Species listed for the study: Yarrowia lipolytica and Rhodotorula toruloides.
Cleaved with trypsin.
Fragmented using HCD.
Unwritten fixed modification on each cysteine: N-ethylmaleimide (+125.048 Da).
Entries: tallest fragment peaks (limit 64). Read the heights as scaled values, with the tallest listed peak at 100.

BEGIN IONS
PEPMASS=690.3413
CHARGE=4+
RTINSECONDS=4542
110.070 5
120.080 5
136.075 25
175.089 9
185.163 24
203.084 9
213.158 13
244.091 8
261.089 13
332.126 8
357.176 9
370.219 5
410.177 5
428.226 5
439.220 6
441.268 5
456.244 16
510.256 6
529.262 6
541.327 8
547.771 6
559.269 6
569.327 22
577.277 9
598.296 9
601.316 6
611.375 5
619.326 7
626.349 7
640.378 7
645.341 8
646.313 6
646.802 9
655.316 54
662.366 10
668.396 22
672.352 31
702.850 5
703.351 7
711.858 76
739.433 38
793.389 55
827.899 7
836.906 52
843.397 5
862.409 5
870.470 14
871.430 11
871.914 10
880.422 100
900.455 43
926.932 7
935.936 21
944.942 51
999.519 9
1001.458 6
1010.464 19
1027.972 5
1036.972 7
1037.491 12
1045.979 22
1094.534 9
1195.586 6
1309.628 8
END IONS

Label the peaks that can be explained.
m/z 428.23: y4
m/z 900.46: y8
m/z 1094.53: y10
m/z 547.77: y10 2+
m/z 1195.59: y11
m/z 598.30: y11 2+
m/z 1309.63: y12
m/z 655.32: y12 2+
m/z 711.86: y13 2+
m/z 793.39: y14 2+
m/z 529.26: y14 3+
m/z 836.91: y15 2+
m/z 880.42: y16 2+
m/z 944.94: y17 2+
m/z 1010.46: y18 2+
m/z 1045.98: y19 2+
m/z 213.16: b2
m/z 456.24: b4
m/z 569.33: b5
m/z 668.40: b6
m/z 739.43: b7
m/z 870.47: b8
m/z 999.52: b9
m/z 510.26: y9-H2O 2+
m/z 646.31: y12-H2O 2+
m/z 646.80: y12-NH3 2+
m/z 702.85: y13-H2O 2+
m/z 703.35: y13-NH3 2+
m/z 827.90: y15-H2O 2+
m/z 871.91: y16-NH3 2+
m/z 935.94: y17-H2O 2+
m/z 1001.46: y18-H2O 2+
m/z 1036.97: y19-H2O 2+
m/z 439.22: b4-NH3
m/z 185.16: a2
m/z 175.09: int AM-CO
m/z 203.08: int AM
m/z 244.09: int QD
m/z 261.09: int ME
m/z 332.13: int AME
m/z 357.18: int QDL
m/z 410.18: int NTGH
m/z 110.07: immonium H
m/z 120.08: immonium F
m/z 136.08: immonium Y

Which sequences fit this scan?
LVQDLVAMESSYINTGHPDFISGHK (high)

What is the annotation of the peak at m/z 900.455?
The m/z 900.455 peak is y8, meaning the last 8 residues (PDFISGHK), charge 1+.

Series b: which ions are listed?
b2, b4, b5, b6, b7, b8 and b9.

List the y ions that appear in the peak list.
y4, y8, y10, y11, y12, y13, y14, y15, y16, y17, y18 and y19.

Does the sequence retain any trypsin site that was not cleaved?
Count: 0.